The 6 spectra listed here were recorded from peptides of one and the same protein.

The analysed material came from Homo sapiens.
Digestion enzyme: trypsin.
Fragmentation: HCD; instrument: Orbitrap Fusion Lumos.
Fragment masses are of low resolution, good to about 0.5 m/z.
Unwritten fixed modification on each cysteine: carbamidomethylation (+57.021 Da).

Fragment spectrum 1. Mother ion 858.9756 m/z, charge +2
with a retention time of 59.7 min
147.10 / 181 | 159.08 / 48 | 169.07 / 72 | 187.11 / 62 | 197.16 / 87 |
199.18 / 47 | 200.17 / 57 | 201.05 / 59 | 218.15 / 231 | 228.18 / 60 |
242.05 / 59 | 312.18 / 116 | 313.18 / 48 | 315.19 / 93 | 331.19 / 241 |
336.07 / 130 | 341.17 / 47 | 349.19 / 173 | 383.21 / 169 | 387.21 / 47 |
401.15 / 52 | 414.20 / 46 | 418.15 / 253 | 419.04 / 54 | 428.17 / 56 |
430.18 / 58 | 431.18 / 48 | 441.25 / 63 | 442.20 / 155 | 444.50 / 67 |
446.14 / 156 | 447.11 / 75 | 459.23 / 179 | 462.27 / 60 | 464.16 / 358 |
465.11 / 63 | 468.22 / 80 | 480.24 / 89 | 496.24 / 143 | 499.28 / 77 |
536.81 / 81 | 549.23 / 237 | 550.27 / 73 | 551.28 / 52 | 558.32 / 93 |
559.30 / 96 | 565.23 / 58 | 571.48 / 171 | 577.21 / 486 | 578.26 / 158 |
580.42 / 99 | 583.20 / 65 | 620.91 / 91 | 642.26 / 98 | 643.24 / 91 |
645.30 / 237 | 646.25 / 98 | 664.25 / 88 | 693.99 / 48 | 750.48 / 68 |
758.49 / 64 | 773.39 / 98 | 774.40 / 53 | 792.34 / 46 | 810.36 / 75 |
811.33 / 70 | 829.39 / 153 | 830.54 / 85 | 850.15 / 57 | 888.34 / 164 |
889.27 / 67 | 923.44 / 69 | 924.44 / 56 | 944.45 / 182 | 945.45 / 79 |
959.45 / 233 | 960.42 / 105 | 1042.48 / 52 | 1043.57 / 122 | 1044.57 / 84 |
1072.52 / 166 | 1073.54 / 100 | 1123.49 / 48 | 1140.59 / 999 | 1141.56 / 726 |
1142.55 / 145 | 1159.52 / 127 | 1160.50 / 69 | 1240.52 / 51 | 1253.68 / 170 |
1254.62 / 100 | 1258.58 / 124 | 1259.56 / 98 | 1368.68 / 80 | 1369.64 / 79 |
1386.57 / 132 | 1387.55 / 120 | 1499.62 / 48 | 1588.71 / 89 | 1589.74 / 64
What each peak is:
y1 147.10
y2 218.15
y3 331.19
y4 459.23
y5 558.32
y6 645.30
y7 758.49
y8 829.39
y9 944.45
y10 1043.57
y11 1140.59
y12 1253.68
y15 1588.71
b3 349.19
b4 464.16
b5 577.21
b7 773.39
b8 888.34
b9 959.45
b9++ 480.24
b10 1072.52
b10++ 536.81
b11 1159.52
b11++ 580.42
b12 1258.58
b13 1386.57
b14 1499.62
y2-H2O 200.17
y2-NH3 201.05
y4-H2O 441.25
y4-NH3 442.20
y11-NH3 1123.49
b2-NH3 169.07
b4-H2O 446.14
b5-H2O 559.30
b12-H2O 1240.52
a5 549.23
y13 or b13-H2O 1368.68
b4 isotope 465.11
b5 isotope 578.26
b7 isotope 774.40
y8 isotope 830.54
b8 isotope 889.27
y9 isotope 945.45
b9 isotope 960.42
y10 isotope 1044.57
b10 isotope 1073.54
y11 isotope 1141.56
b11 isotope 1160.50
y12 isotope 1254.62
b12 isotope 1259.56
b13 isotope 1387.55
y15 isotope 1589.74
Interpretation: KGYDLPVDAISVQLAK
Confidence in the match: very strong, 99%

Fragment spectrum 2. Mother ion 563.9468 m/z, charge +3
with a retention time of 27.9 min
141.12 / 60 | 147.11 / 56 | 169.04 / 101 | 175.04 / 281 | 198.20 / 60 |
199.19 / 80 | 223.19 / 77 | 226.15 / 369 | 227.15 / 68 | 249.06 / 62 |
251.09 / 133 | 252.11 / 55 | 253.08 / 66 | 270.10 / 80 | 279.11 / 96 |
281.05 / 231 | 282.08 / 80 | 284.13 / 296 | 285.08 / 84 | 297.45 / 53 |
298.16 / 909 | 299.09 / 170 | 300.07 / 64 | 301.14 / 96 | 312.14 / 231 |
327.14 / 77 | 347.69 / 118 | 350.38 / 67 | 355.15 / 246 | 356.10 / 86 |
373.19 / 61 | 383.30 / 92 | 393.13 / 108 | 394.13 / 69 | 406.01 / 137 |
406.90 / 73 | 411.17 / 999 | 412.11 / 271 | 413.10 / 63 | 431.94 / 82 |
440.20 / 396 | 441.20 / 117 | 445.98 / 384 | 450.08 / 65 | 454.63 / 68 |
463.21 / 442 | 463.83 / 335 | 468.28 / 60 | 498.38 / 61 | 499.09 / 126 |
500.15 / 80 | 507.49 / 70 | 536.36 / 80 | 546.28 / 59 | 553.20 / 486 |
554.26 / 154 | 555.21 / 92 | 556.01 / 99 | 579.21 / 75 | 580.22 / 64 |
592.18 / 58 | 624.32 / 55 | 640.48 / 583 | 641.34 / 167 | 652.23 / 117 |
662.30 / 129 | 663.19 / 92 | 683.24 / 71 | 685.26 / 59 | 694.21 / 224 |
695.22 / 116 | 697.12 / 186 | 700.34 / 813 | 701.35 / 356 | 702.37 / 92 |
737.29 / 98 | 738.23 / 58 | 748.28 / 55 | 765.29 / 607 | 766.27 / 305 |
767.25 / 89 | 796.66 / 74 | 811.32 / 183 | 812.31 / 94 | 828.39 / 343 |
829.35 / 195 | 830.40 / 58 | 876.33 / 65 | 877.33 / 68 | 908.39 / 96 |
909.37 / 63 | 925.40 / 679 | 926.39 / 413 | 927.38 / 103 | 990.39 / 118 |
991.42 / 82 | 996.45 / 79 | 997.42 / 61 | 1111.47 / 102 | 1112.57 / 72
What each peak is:
y1 175.04
y2 312.14
y3 440.20
y4 553.20
y5 700.34
y6 828.39
y7 925.40
y7++ 463.21
y8 996.45
y8++ 499.09
y9 1111.47
y11++ 640.48
y12++ 697.12
b2 298.16
b3 411.17
b5 579.21
b6 694.21
b6++ 347.69
b7++ 383.30
b8++ 431.94
b9 990.39
y7-NH3 908.39
b3-H2O 393.13
a2 270.10
b7 or y13++ 765.29
b3 isotope 412.11
y3 isotope 441.20
y4 isotope 554.26
b6 isotope 695.22
y5 isotope 701.35
y6 isotope 829.35
y7-NH3 isotope 909.37
y7 isotope 926.39
b9 isotope 991.42
y8 isotope 997.42
y9 isotope 1112.57
Interpretation: CHIPADAPQFIQHR
Confidence in the match: very strong, 99%

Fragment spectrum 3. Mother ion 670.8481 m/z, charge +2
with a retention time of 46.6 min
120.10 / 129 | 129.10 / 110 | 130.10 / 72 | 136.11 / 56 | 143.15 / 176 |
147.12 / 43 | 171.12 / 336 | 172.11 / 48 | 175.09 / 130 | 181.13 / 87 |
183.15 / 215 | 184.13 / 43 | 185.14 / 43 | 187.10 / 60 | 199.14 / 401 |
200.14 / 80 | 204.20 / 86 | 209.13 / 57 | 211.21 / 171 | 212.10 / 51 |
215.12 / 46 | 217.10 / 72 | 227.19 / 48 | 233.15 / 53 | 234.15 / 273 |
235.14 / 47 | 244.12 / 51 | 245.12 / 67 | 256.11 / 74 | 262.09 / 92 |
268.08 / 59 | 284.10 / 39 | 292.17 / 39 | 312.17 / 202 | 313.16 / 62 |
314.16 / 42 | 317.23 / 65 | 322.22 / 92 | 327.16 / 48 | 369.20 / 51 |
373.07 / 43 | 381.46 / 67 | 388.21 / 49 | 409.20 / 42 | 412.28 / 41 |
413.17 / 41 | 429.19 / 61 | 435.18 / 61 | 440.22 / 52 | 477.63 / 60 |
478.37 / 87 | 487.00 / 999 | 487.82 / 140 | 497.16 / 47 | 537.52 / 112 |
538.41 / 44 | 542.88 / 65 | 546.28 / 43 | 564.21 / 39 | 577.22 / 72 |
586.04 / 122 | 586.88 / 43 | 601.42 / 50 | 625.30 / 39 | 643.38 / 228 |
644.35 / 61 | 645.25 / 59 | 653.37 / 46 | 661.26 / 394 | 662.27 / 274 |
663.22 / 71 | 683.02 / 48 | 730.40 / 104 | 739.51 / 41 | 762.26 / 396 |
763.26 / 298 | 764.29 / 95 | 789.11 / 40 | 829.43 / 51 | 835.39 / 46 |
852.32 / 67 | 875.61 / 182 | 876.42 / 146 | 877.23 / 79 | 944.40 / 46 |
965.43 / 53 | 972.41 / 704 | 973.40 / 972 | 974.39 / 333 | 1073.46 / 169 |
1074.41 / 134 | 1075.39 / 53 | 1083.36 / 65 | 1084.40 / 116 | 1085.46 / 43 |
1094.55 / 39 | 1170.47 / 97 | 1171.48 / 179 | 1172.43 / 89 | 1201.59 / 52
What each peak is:
y1 175.09
y3 435.18
y4 564.21
y5 661.26
y6 762.26
y8 972.41
y8++ 487.00
y9 1073.46
y9++ 537.52
y10 1170.47
y10++ 586.04
b2 171.12
b3 268.08
b4 369.20
y4-H2O 546.28
a2 143.15
y9 isotope 1074.41
Interpretation: GIPTPITPEMER
Confidence in the match: very strong, 99%

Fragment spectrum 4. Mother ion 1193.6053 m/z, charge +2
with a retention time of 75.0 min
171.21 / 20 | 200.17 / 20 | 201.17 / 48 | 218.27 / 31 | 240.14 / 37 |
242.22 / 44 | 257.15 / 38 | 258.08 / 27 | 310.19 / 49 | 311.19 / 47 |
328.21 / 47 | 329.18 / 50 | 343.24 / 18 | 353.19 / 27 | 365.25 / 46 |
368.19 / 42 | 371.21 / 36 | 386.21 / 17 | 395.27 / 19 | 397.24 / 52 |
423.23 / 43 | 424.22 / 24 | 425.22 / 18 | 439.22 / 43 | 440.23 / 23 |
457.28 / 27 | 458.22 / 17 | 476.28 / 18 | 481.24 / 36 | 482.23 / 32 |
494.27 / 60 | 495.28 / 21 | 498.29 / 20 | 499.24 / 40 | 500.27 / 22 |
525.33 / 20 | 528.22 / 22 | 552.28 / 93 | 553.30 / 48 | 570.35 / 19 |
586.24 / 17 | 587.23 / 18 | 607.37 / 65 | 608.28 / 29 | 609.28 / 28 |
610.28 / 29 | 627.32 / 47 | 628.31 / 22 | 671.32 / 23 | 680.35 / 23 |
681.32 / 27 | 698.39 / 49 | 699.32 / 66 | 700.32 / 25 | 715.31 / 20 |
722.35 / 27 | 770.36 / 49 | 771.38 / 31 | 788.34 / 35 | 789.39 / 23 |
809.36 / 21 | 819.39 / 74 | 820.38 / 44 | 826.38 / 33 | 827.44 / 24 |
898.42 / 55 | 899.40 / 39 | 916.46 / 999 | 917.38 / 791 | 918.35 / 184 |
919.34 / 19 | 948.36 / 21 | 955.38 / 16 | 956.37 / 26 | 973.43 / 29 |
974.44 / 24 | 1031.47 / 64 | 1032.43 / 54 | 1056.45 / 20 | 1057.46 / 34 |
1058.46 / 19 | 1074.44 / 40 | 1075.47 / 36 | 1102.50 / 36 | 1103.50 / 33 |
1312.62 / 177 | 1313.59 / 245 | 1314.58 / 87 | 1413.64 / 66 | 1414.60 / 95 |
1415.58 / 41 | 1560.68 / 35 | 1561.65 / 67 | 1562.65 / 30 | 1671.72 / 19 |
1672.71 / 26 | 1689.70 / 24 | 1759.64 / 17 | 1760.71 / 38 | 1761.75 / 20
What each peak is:
y2 218.27
y3 365.25
y4 494.27
y5 607.37
y6 722.35
y7 819.39
y8 916.46
y9 1031.47
y10 1102.50
y12 1312.62
y13 1413.64
y14 1560.68
b3 242.22
b4 371.21
b5 499.24
b6 627.32
b7 698.39
b8 826.38
b9 973.43
b10 1074.44
y2-H2O 200.17
y2-NH3 201.17
y8-H2O 898.42
b4-H2O 353.19
b5-H2O 481.24
b6-NH3 610.28
b7-H2O 680.35
b7-NH3 681.32
b8-NH3 809.36
b9-NH3 956.37
b10-H2O 1056.45
b10-NH3 1057.46
y4 isotope 495.28
b6 isotope 628.31
y7 isotope 820.38
b10-NH3 isotope 1058.46
Interpretation: GLAEQQAQFTPLADPPDIEFAK
Confidence in the match: very strong, 99%

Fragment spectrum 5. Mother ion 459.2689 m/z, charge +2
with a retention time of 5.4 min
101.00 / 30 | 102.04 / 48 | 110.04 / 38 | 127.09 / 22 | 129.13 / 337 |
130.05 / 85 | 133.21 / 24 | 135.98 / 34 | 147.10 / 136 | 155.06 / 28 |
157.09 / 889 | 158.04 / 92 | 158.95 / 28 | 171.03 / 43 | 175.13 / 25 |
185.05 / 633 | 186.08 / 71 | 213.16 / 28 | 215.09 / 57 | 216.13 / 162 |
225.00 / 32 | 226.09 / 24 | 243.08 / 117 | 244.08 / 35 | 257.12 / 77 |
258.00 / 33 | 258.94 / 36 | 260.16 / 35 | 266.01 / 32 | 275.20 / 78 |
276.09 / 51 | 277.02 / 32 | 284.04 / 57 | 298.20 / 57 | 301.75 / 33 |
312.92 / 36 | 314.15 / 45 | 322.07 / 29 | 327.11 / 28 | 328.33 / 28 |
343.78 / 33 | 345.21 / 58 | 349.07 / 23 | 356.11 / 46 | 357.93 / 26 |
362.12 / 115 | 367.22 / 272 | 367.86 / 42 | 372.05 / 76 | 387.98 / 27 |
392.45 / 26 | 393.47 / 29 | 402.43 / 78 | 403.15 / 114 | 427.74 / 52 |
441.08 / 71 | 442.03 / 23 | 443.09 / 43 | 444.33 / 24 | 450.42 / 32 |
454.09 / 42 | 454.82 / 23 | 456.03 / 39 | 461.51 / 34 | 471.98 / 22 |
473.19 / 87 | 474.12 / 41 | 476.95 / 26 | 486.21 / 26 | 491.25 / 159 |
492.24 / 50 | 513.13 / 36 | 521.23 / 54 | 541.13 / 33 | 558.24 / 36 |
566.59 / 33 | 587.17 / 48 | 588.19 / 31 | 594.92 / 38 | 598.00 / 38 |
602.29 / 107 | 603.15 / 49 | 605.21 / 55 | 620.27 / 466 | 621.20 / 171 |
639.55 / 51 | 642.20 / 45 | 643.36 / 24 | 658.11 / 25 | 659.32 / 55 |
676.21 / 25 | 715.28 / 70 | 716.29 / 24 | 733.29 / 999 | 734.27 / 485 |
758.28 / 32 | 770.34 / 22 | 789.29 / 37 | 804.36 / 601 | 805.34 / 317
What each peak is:
y1 147.10
y2 275.20
y3 362.12
y4 491.25
y5 620.27
y6 733.29
y6++ 367.22
y7 804.36
y7++ 403.15
b2 185.05
b3 298.20
y1-H2O 129.13
y2-H2O 257.12
y4-H2O 473.19
y5-H2O 602.29
a2 157.09
y4 isotope 492.24
y5 isotope 621.20
y6 isotope 734.27
y7 isotope 805.34
Interpretation: LALEESKK
Confidence in the match: very strong, 99%

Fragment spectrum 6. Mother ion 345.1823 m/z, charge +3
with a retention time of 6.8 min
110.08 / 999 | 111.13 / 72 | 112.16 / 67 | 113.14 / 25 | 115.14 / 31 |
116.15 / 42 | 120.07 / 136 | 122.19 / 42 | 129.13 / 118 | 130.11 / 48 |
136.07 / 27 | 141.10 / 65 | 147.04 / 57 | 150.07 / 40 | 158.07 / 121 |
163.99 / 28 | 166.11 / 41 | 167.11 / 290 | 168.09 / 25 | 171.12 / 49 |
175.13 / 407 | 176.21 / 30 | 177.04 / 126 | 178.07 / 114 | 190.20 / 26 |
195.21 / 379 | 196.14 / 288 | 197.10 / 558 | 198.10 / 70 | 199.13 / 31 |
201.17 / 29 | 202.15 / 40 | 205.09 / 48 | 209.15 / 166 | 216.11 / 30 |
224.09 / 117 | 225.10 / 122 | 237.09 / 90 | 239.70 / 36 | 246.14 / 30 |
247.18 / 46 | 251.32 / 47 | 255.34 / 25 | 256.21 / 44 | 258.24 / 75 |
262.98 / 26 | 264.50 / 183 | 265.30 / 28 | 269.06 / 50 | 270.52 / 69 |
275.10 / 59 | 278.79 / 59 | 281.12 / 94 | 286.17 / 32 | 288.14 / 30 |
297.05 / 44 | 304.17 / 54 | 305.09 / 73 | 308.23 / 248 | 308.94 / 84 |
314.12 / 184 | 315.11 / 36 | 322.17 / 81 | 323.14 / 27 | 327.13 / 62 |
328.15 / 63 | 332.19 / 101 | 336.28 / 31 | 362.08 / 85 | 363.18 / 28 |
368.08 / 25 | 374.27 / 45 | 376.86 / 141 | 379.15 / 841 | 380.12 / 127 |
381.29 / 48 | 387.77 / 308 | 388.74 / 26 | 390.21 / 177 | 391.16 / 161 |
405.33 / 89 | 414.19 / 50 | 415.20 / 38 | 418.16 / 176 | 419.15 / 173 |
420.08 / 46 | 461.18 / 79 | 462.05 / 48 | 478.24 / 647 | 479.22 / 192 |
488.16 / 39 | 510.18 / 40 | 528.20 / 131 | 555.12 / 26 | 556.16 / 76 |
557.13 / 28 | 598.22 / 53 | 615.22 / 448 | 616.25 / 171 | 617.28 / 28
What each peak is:
y1 175.13
y2 322.17
y3 379.15
y4 478.24
y5 615.22
y6++ 376.86
y7++ 405.33
b2 225.10
b5 556.16
y1-NH3 158.07
a2 197.10
y5++ or y8+++ 308.23
Imm-H 110.08
Imm-F 120.07
y3 isotope 380.12
y4 isotope 479.22
b5 isotope 557.13
y5 isotope 616.25
Interpretation: [Gln->pyro-Glu]-QLGHHVGFR
Confidence in the match: very strong, 99%

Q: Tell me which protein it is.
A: Nebulin (NEB, P20929).